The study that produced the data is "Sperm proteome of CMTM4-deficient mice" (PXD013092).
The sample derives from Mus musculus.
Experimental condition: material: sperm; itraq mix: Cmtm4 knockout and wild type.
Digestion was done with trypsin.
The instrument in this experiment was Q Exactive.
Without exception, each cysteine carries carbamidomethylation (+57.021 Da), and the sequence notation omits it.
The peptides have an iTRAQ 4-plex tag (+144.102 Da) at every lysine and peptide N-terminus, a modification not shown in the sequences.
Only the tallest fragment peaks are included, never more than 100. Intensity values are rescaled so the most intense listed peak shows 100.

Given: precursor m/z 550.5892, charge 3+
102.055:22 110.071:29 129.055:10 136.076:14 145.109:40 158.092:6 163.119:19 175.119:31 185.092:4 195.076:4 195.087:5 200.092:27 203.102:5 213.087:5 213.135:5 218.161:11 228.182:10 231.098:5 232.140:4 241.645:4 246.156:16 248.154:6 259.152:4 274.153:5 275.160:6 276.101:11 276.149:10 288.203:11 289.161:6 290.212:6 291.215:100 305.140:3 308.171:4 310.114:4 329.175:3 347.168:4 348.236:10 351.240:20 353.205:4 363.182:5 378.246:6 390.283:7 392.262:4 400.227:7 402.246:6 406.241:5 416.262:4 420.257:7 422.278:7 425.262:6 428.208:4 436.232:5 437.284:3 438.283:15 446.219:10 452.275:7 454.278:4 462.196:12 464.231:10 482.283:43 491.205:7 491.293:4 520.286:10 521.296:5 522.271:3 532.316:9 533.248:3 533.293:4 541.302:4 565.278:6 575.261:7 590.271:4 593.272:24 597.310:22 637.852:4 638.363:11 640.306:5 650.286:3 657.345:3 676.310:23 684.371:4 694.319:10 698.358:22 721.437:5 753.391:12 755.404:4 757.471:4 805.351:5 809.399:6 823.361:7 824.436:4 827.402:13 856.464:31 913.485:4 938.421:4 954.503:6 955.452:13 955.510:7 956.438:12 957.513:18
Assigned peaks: 175.119: y1+, 288.203: y2+, 425.262: y3+, 213.135: y3++, 482.283: y4+, 241.645: y4++, 597.310: y5+, 698.358: y6+, 827.402: y7+, 956.438: y8+, 276.149: b1+, 363.182: b2+, 464.231: b3+, 593.272: b4+, 694.319: b5+, 823.361: b6+, 158.092: y1-NH3+, 446.219: b3-H2O+, 575.261: b4-H2O+, 676.310: b5-H2O+, 805.351: b6-H2O+, 248.154: a1+, 436.232: a3+, 565.278: a4+, 308.171: int GHL, 310.114: int DGH, 102.055: imm. E, 110.071: imm. H, 145.109: tag ion
Proposed peptides:
1. MSTETEETDGHLR	high
Modified residues: only the fixed ones
Elemental formula: C63[13C]3H108N19[15N]O27S
Calculated mass: 1648.7484 Da
Cleavages seen: 12 of 12
Protein's organism: Mus musculus
Measured neutral mass: 1648.746 Da